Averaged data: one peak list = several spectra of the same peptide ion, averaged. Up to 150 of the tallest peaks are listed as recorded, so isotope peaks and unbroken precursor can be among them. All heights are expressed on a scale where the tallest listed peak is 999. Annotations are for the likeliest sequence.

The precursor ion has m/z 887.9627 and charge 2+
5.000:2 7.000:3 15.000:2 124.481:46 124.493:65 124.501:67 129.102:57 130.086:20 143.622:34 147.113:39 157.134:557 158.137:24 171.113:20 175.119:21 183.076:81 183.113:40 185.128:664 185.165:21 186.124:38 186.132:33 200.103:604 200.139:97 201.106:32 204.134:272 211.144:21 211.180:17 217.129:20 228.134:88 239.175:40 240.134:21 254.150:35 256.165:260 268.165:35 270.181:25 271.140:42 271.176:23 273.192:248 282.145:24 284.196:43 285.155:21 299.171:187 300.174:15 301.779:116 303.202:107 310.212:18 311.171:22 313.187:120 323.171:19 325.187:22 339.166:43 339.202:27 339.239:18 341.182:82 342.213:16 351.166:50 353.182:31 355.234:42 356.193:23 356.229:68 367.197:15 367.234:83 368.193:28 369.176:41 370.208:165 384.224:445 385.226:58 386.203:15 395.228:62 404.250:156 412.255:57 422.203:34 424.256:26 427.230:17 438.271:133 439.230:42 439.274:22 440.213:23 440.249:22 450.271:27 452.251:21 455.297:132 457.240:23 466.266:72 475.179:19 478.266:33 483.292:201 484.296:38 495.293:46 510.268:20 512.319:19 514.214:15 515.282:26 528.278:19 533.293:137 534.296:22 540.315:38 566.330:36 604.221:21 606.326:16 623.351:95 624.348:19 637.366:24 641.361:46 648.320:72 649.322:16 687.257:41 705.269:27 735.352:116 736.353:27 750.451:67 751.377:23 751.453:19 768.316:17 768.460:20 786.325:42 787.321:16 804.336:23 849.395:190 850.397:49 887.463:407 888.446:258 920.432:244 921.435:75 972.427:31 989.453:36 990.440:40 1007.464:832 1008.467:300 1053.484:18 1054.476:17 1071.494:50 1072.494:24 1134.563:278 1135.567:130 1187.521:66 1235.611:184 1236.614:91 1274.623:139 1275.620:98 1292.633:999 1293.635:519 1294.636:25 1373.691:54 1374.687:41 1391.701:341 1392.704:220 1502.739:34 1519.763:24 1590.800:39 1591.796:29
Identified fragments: [(147.113, "y1"), (204.134, "y2"), (303.202, "y3"), (404.250, "y4"), (533.293, "y5"), (648.320, "y6"), (735.352, "y7"), (849.395, "y8"), (920.432, "y9"), (1007.464, "y10"), (1134.563, "y11"), (1235.611, "y12"), (1292.633, "y13"), (1391.701, "y14"), (1519.763, "y15"), (1590.800, "y16"), (185.128, "b2"), (256.165, "b3"), (384.224, "b4"), (483.292, "b5"), (540.315, "b6"), (641.361, "b7"), (768.460, "b8"), (129.102, "y1-18"), (130.086, "y1-17"), (186.124, "y2-18"), (515.282, "y5-18"), (989.453, "y10-18"), (990.440, "y10-17"), (1274.623, "y13-18"), (1373.691, "y14-18"), (1502.739, "y15-17"), (751.377, "y15-18^2"), (367.197, "b4-17"), (466.266, "b5-17"), (623.351, "b7-18"), (750.451, "b8-18"), (157.134, "a2"), (356.229, "a4"), (455.297, "a5"), (512.319, "a6"), (200.103, "int AQ"), (200.139, "int QV-28"), (228.134, "int QV"), (285.155, "int QVG"), (299.171, "int AQV"), (313.187, "int IAQ"), (356.193, "int AQVG"), (386.203, "int QVGT"), (412.255, "int IAQV"), (158.137, "a2 iso1"), (186.132, "b2 iso1"), (201.106, "int AQ iso1"), (300.174, "int AQV iso1"), (385.226, "b4 iso1"), (484.296, "b5 iso1"), (534.296, "y5 iso1"), (624.348, "b7-18 iso1"), (649.322, "y6 iso1"), (736.353, "y7 iso1"), (751.453, "b8-18 iso1"), (850.397, "y8 iso1"), (921.435, "y9 iso1"), (1008.467, "y10 iso1"), (1135.567, "y11 iso1"), (1236.614, "y12 iso1"), (1275.620, "y13-18 iso1"), (1293.635, "y13 iso1"), (1294.636, "y13 iso2"), (1374.687, "y14-18 iso1"), (1392.704, "y14 iso1"), (1591.796, "y16 iso1")]
Likeliest peptide: AIAQVGTI[+14.0157]SANSDETVGK
Assignment confidence: 99%
Modifications: methylation on I8 | Formula: C74H127N21O29 | From protein: Chaperonin GroEL (groEL, P0A6F5) | Position in protein: 143-160 | Order taken from the database: A1-I2

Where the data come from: The origin of the sample is Escherichia coli. Peptides were fragmented with HCD.